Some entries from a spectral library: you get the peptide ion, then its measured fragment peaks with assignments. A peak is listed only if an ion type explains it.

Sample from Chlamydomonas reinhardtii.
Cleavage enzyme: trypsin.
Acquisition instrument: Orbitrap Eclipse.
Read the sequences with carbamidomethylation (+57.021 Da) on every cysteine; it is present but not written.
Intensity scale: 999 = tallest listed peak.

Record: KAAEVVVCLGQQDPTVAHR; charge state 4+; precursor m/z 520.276
171.113 = 87 (int LG)
175.119 = 190 (y1+)
186.087 = 84 (int GQ)
199.107 = 47 (int PT)
199.145 = 50 (int VV)
244.093 = 70 (int QD)
260.106 = 151 (int VC)
312.178 = 122 (y2+)
340.695 = 215 (y6++)
349.216 = 133 (b7++)
383.215 = 333 (y3+)
429.172 = 64 (int GQQD)
429.231 = 118 (b8++)
453.725 = 51 (y8-NH3++)
461.226 = 84 (y12+++)
461.561 = 116 (y12+++ isotope)
482.283 = 149 (y4+)
494.249 = 85 (y13+++)
499.288 = 731 (b5+)
517.263 = 188 (y9-H2O++)
526.268 = 128 (y9++)
546.265 = 98 (y10-NH3++)
554.779 = 588 (y10++)
570.361 = 142 (a6+)
580.347 = 62 (b6-H2O+)
583.331 = 126 (y5+)
598.356 = 870 (b6+)
602.808 = 61 (y11-NH3++)
611.321 = 445 (y11++)
662.372 = 68 (y6-H2O+)
669.429 = 55 (a7+)
680.384 = 999 (y6+)
682.330 = 64 (y12-H2O++)
691.336 = 533 (y12++)
697.425 = 517 (b7+)
740.870 = 217 (y13++)
795.411 = 253 (y7+)
857.455 = 152 (b8+)
906.438 = 62 (y8-NH3+)
923.468 = 183 (y8+)
1108.549 = 198 (y10+)
Probability: 99%

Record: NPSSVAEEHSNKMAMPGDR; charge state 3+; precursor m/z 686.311
175.119 = 190 (y1+)
184.108 = 136 (a2+)
185.092 = 121 (int PS)
195.076 = 250 (b2-NH3+)
212.103 = 261 (b2+)
282.108 = 95 (b3-NH3+)
369.140 = 101 (b4-NH3+)
444.220 = 637 (y4+)
467.224 = 136 (b5-H2O+)
468.209 = 107 (b5-NH3+)
575.260 = 115 (y5+)
622.288 = 199 (y11++)
646.298 = 310 (y6+)
648.296 = 824 (y18+++)
680.306 = 325 (precursor-H2O+++)
680.638 = 999 (precursor-NH3+++)
751.330 = 287 (y13++)
777.337 = 397 (y7+)
786.848 = 878 (y14++)
836.383 = 258 (y15++)
836.883 = 372 (y15++ isotope)
879.899 = 616 (y16++)
923.414 = 815 (y17++)
1106.510 = 142 (y10+)
Probability: 99%